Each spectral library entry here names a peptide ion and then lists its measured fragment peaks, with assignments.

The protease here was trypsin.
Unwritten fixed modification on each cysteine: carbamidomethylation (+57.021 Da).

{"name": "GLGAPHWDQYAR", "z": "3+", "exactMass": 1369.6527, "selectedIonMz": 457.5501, "peaks": [[207.120, 5], [235.113, 5], [242.619, 2], [246.157, 2, "y2"], [268.124, 2], [288.141, 2], [296.148, 2], [321.152, 2], [323.135, 2], [335.179, 4], [338.174, 12], [349.638, 2], [363.172, 7, "int(GAPH)"], [380.153, 2], [400.203, 2], [402.159, 3], [420.869, 2], [421.195, 2, "int(PHW)"], [424.519, 3], [430.162, 2], [435.157, 3], [436.531, 2], [439.151, 2], [451.258, 5], [452.267, 3], [470.240, 2], [483.208, 2], [485.695, 2], [486.254, 2], [488.743, 3], [493.213, 4], [503.223, 2], [506.150, 2], [521.243, 4], [527.737, 4, "y8-H2O²⁺"], [528.243, 5, "y8-NH3²⁺"], [528.749, 5, "y8-NH3²⁺ M+1"], [528.765, 4], [532.742, 3], [536.216, 3], [537.274, 14, "y4"], [538.711, 2], [538.748, 2], [548.213, 2], [549.251, 4], [562.296, 5], [566.326, 2], [572.270, 3, "y9²⁺"], [572.768, 8], [591.774, 2, "y10-H2O²⁺"], [592.269, 8, "y10-NH3²⁺"], [630.813, 3], [651.776, 2], [652.297, 39, "y5"], [664.281, 3, "int(PHWDQ)"], [694.367, 2], [792.344, 3], [821.350, 3, "y6-NH3"], [827.307, 3], [838.379, 51, "y6"], [965.438, 3], [975.433, 48, "y7"], [1072.485, 97, "y8"], [1200.545, 100, "y10"]]}
Certainty: fairly high, 90%

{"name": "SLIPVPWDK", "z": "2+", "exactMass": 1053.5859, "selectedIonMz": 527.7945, "peaks": [[256.142, 1, "int(PW-CO)"], [262.135, 5, "y2"], [269.181, 2], [284.135, 3, "int(PW)"], [310.169, 2], [310.203, 3], [314.201, 6, "b3"], [327.156, 2], [339.131, 1], [351.199, 2], [366.221, 2], [370.209, 2], [371.194, 7, "y6²⁺"], [372.797, 1], [399.162, 7, "int(PWD)"], [400.229, 2], [401.158, 5], [401.803, 1], [409.215, 2], [416.190, 2], [417.170, 2], [430.008, 3], [445.257, 2], [445.789, 14], [448.209, 8, "y3"], [471.106, 3], [471.743, 3], [480.249, 4], [496.225, 3], [498.211, 2], [498.732, 3], [500.035, 1], [508.232, 2], [510.260, 6], [511.905, 2], [515.253, 2], [521.761, 3], [524.280, 5], [531.239, 1], [545.267, 100, "y4"], [546.743, 1], [546.966, 2], [565.357, 2], [572.264, 2], [595.284, 2], [596.279, 6], [597.316, 3], [612.324, 2], [629.331, 3], [631.986, 2], [644.338, 11, "y5"], [651.825, 2], [653.291, 2], [653.676, 1], [654.316, 1], [658.361, 1], [694.288, 2], [741.388, 94, "y6"], [742.002, 1], [779.371, 4], [854.463, 17, "y7"], [854.495, 2], [886.502, 2], [901.412, 3]]}
Certainty: high, 99%

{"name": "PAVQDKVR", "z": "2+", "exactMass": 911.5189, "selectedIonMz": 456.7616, "peaks": [[268.163, 3, "b3"], [385.248, 2, "y3-NH3"], [396.219, 2, "b4"], [402.276, 3, "y3"], [511.245, 3, "b5"], [517.302, 7, "y4"], [628.342, 1, "y5-NH3"], [639.338, 1, "b6"], [645.361, 13, "y5"], [744.425, 5], [744.430, 15, "y6"], [815.465, 16, "y7"], [825.444, 1], [895.488, 3], [912.513, 100, "precursor"]]}
Certainty: high, 99%

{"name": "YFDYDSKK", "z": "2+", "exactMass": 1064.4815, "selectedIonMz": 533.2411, "peaks": [[240.163, 3], [270.173, 4], [283.138, 18, "a2"], [288.135, 3], [311.137, 6, "b2"], [313.141, 3], [314.171, 2], [315.166, 3], [322.133, 3], [332.170, 3], [340.183, 3], [362.234, 10, "y3"], [365.221, 3], [378.181, 3, "y6²⁺"], [387.142, 3], [426.161, 4, "b3"], [431.159, 3], [451.709, 12, "y7²⁺"], [466.634, 2], [472.759, 3], [477.259, 19, "y4"], [480.230, 3], [510.729, 3], [511.697, 5], [516.225, 3], [523.308, 3], [523.772, 5], [524.236, 3, "precursor-H2O²⁺"], [541.183, 3], [561.232, 3], [564.803, 4], [577.482, 3], [583.317, 2], [587.282, 3], [598.510, 3], [609.245, 7], [617.241, 2], [623.290, 5, "y5-NH3"], [635.346, 3], [640.322, 22, "y5"], [641.299, 6], [641.835, 4], [650.300, 5], [704.264, 2, "b5"], [720.317, 4], [733.336, 3], [733.362, 3], [736.404, 3], [738.285, 2], [738.341, 11, "y6-NH3"], [742.304, 3], [744.366, 3], [755.355, 100, "y6"], [757.345, 5], [762.299, 3], [763.293, 3], [779.373, 4], [779.414, 3], [863.438, 3], [885.405, 4, "y7-NH3"], [896.417, 4], [902.421, 56, "y7"], [1064.473, 33], [1064.556, 22]]}
Certainty: high, 98%